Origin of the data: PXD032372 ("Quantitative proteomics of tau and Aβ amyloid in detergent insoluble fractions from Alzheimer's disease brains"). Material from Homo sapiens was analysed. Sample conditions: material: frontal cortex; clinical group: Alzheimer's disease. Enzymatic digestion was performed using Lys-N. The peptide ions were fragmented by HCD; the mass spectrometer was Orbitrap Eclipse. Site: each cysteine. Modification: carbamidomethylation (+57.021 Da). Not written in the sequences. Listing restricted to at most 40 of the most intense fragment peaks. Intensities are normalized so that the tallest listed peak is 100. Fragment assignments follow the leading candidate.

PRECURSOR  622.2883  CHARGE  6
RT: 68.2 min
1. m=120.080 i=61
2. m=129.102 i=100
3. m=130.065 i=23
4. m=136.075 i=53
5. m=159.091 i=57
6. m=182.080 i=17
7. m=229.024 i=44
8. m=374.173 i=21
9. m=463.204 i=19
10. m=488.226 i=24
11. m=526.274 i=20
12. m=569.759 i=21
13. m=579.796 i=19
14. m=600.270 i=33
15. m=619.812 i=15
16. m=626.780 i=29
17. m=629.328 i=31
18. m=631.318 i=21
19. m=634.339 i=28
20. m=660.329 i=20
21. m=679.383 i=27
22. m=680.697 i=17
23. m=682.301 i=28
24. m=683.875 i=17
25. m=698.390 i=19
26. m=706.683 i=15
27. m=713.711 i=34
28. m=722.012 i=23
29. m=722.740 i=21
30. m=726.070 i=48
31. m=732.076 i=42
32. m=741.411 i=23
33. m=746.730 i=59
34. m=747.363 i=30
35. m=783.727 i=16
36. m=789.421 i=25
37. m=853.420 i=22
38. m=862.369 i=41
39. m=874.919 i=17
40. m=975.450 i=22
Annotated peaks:
  120.080 Imm-F
  159.091 Imm-W
  136.075 Imm-Y
  862.369 y6
  600.270 y4
  747.363 b7
  626.780 y9^2
  682.301 y10-NH3^2
  488.226 y7^2
  975.450 y7
  569.759 y8^2
  374.173 y5^2
  631.318 b11^2
  660.329 b6
  463.204 y3
Candidate sequences:
1) KTAPFDSRFPNQNQTRNCWQNYLDFHRCQ	0.90
Modifications: only the fixed ones
Molecular formula: C161H234N52O48S2
Calculated mass: 3727.6910 Da
Mass error: -1.3 ppm
Bond coverage: 10 of 28
Protein match: Cytochrome c oxidase subunit 6B1 (COX6B1, P14854)
Residues: 13-41
Stretches of unproven order: K1-D6, R8-N11, Q12-Q20, R27-Q29